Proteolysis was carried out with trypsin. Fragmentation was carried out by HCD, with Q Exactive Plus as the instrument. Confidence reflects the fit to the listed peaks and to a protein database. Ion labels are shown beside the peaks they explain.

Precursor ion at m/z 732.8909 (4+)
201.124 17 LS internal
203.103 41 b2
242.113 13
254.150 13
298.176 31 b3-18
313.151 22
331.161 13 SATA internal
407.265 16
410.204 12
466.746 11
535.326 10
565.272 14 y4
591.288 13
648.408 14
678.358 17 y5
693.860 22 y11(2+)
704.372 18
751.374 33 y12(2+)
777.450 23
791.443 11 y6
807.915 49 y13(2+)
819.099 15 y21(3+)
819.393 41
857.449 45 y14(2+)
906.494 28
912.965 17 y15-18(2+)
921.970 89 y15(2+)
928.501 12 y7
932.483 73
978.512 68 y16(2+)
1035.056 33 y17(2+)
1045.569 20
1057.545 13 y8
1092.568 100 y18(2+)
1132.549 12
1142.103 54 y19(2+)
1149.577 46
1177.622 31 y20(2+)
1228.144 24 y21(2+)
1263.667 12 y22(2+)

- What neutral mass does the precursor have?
  Subtract 1.00728 from the m/z and multiply the result by 4: 2927.534 Da.

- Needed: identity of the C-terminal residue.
  Arginine, R.

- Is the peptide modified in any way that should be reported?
  No, none.

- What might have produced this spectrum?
  TTLSATAVDLIEVLDNSKEHLLQFDR, secure, 99%
Likely interfering peptide: DPQHIIDIINEEELQFLK/3 at m/z 732.06, with y3 (407.265) | y4 (535.326) | b5 (591.288) | y5 (648.408) | b6 (704.372) | y6 (777.450) | y7 (906.494) | b8 (932.483) | b9 (1045.569) | y9 (1149.577)